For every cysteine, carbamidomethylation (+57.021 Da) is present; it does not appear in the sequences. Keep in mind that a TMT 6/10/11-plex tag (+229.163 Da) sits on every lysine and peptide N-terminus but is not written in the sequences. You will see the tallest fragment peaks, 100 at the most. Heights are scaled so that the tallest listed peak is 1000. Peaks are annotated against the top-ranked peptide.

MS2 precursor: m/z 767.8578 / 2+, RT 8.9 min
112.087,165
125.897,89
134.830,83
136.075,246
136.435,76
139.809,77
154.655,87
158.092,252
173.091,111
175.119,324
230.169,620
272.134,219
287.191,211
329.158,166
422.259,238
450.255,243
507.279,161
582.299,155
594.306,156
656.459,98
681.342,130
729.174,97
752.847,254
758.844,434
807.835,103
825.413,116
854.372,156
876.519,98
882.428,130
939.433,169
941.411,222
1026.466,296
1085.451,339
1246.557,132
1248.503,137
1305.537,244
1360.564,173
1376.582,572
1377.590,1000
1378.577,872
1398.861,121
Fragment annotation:
175.12: y1 +R
854.37: y10
941.41: y11 +S
1085.45: y13 +GS
1248.50: y14 +Y
287.19: b1 +G
450.26: b2 +Y
507.28: b3 +G
594.31: b4 +S
681.34: b5 +S
882.43: b8 +SGG
939.43: b9 +G
1026.47: b10 +S
1246.56: b12 +YG
158.09: y1-17
272.13: y3-17
329.16: y4-17
422.26: a2
758.84: precursor-18^2
112.09: immonium R-17
136.08: immonium Y
230.17: cleaved tag
Possible identities: {"GYGSSSGGGSYGGGR": 0.99}
Elemental formula: C60[13C]4H96N19[15N]O24
Monoisotopic mass: 1533.7011 Da
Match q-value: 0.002
Source protein: RRM domain-containing protein (RCJMB04_6o1, Q5ZLB3)
Residues: 352-366
Protein's organism: Gallus gallus
Observed mass: 1533.701 Da
Peptide ends: one end was not made by the enzyme

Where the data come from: The sample was taken from Gallus gallus. Conditions of this sample: strain: specific-pathogen-free chicken; material: bursa of Fabricius; fraction: 5. Proteolysis: trypsin. Instrument used: Q Exactive Plus. Fragmentation used: HCD.